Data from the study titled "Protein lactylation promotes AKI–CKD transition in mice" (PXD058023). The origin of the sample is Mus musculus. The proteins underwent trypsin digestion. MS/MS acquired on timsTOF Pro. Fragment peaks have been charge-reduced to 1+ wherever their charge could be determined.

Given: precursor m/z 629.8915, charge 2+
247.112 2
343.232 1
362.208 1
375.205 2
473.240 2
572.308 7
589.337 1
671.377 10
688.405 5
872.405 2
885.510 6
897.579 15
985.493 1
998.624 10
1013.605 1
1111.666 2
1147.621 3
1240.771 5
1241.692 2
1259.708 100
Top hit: FLTPLK[hydroxyisobutyryl]NLVK (35%)
Assignments:
mz,ion
897.579,y7
998.624,y8
362.208,b3
1013.605,b8